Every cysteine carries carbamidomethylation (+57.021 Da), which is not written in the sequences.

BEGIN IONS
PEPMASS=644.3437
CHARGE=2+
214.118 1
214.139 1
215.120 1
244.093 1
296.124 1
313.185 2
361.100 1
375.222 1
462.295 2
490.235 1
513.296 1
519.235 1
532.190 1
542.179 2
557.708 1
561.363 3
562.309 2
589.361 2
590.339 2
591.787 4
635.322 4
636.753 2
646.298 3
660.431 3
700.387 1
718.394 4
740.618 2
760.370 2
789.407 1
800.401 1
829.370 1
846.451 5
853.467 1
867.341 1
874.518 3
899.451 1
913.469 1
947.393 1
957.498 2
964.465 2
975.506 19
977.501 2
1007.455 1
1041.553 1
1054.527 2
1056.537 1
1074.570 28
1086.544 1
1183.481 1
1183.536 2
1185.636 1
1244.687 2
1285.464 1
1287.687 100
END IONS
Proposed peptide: NVVEQEK(hib)IDK
How sure: high, 90%
Modified residues: hydroxyisobutyrylation on K7
Theoretical neutral mass: 1286.6718 Da
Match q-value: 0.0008
Observed mass: 1286.673 Da
Specificity: one end was not made by the enzyme
Fragment ions:
* 214.118 = b2
* 313.185 = b3
* 375.222 = y3
* 589.361 = y4
* 700.387 = y5-H2O
* 718.394 = y5
* 846.451 = y6
* 913.469 = b7
* 957.498 = y7-H2O
* 975.506 = y7
* 1056.537 = y8-H2O
* 1074.570 = y8

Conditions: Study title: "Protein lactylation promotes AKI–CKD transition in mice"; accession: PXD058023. The sample derives from Mus musculus. Sample details: material: kidney. The protein sample was treated with trypsin for digestion. Tandem mass spectra were obtained on timsTOF Pro. Peaks come from MaxQuant's processed lists, in which most multiply charged fragments are given as 1+.